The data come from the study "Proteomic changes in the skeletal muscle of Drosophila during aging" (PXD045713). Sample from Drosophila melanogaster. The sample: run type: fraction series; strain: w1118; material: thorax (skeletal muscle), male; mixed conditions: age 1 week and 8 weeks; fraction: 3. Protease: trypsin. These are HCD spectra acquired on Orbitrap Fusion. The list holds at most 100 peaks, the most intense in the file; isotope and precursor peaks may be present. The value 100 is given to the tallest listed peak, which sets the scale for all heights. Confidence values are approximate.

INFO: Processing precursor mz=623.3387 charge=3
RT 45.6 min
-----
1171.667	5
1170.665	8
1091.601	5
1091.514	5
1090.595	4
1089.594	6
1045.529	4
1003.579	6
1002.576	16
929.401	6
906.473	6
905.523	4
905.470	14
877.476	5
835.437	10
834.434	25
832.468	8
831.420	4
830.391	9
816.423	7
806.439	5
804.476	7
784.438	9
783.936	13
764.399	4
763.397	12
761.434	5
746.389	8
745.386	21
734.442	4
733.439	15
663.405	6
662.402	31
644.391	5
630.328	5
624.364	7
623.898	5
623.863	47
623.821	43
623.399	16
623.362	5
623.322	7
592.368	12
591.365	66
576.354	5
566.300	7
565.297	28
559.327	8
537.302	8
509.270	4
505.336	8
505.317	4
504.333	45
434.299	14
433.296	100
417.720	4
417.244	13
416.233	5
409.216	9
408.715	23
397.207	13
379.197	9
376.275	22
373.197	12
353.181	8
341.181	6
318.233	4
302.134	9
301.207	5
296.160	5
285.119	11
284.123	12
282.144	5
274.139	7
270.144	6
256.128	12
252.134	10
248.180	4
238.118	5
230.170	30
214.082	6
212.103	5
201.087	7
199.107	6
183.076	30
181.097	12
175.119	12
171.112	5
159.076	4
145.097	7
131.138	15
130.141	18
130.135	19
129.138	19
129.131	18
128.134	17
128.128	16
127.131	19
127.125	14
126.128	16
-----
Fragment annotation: 126.128 = reporter ion, 127.125 = reporter ion, 127.131 = reporter ion, 128.128 = reporter ion, 128.134 = reporter ion, 129.131 = reporter ion, 129.138 = reporter ion, 130.135 = reporter ion, 130.141 = reporter ion, 131.138 = reporter ion, 159.076 = internal-AS, 171.112 = internal-TP-CO, 181.097 = internal-TP-H2O, 183.076 = b2-H2O, 199.107 = internal-TP, 201.087 = b2, 230.170 = whole tag, 252.134 = internal-ATP-H2O, 270.144 = internal-ATP, 274.139 = a3, 284.123 = b3-H2O, 296.160 = internal-TPP, 302.134 = b3, 341.181 = internal-APTA, 376.275 = y1, 397.207 = internal-TPPT, 433.296 = y2, 434.299 = y2 M+1, 504.333 = y3, 505.336 = y3 M+1, 509.270 = internal-PAPTAA, 565.297 = internal-PPTTPA, 566.300 = internal-PPTTPA M+1, 591.365 = y4, 592.368 = y4 M+1, 644.391 = y5-H2O, 662.402 = y5, 663.405 = y5 M+1, 733.439 = y6, 734.442 = y6 M+1, 783.936 = y15^2+, 784.438 = y15^2+ M+1, 804.476 = y7, 905.523 = y8, 1002.576 = y9, 1003.579 = y9 M+1, 1170.665 = y11, 1171.667 = y11 M+1
Peptide candidates:
* (ac)-SATPPTTPAPTAAASAGK(tmt) | confident
Molecular formula: C78[13C]4H135N20[15N]O28 | Calculated mass: 1866.9890 Da | Error: +2.8 ppm | Matched intensity: 61% | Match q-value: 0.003